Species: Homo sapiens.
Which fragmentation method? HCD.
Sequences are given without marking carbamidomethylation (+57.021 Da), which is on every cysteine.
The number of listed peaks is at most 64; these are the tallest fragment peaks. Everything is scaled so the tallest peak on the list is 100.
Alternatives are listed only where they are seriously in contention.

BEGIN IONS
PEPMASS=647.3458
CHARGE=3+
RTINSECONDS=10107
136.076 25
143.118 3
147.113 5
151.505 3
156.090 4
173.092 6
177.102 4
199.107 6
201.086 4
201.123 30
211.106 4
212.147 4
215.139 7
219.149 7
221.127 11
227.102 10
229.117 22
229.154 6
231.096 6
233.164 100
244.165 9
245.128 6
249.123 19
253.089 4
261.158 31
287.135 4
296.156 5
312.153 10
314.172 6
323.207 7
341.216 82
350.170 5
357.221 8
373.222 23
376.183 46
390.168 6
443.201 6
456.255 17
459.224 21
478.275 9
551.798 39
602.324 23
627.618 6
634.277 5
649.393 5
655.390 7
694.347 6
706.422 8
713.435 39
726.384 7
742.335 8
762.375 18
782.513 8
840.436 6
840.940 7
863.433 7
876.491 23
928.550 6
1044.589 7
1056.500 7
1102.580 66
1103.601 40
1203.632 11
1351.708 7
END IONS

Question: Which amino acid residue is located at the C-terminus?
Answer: K, that is, lysine.

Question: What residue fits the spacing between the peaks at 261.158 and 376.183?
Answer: The distance between the peaks is 115.025, which fits the residue mass of aspartate (D), 115.027.

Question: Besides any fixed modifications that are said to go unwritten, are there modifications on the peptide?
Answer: No, none.

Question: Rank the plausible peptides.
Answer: FLDITFTPEYPFKPPK
Match confidence: 99%

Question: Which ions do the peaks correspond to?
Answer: 136.076 -> imm. Y | 147.113 -> y1 | 199.107 -> internal-TP | 201.123 -> internal-LD-28 | 215.139 -> internal-IT | 221.127 -> internal-TF-28 | 227.102 -> internal-PE | 229.117 -> internal-LD | 233.164 -> a2 | 244.165 -> y2 | 245.128 -> internal-PF | 249.123 -> internal-TF | 261.158 -> b2 | 323.207 -> y3-18 | 341.216 -> y3 | 350.170 -> internal-TFT | 357.221 -> y6^2 | 373.222 -> internal-PFK | 376.183 -> b3 | 390.168 -> internal-PEY | 551.798 -> y9^2 | 602.324 -> y10^2 | 713.435 -> y6 | 726.384 -> y12^2 | 762.375 -> internal-PEYPFK | 840.436 -> y14^2 | 840.940 -> y14^2+i | 876.491 -> y7 | 1102.580 -> y9 | 1203.632 -> y10

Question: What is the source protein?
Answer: Ubiquitin-conjugating enzyme E2 E1 (UBE2E1, P51965), residues 97 to 112.

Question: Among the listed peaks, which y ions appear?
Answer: y1, y2, y3, y6, y7, y9, y10, y12 and y14.

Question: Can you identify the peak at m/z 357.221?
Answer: m/z 357.221, ion y6^2, the last 6 residues (PFKPPK), charge 2+.